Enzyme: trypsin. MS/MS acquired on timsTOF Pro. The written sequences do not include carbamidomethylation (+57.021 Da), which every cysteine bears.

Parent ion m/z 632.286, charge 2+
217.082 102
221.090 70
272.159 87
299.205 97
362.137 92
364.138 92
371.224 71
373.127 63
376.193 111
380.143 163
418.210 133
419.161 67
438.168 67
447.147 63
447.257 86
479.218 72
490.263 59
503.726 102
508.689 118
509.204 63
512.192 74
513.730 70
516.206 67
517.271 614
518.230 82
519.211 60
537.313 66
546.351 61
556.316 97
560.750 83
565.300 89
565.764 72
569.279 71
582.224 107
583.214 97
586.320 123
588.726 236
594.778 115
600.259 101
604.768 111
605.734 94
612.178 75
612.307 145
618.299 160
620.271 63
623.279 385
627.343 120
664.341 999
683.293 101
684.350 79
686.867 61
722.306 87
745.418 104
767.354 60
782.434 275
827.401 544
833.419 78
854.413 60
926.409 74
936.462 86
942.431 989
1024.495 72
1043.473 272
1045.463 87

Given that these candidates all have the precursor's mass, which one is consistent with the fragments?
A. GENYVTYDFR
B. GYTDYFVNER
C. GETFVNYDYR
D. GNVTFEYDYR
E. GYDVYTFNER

B, sequence GYTDYFVNER.

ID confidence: very high
Fragment annotation: 418.210 is y3; 517.271 is y4; 664.341 is y5; 827.401 is y6; 942.431 is y7; 1043.473 is y8; 221.090 is b2; 513.730 is y8-NH3++; 594.778 is y9-H2O++; 419.161 is b4-H2O; 582.224 is b5-H2O; 623.279 is parent-H2O++; 217.082 is int TD; 380.143 is int YTD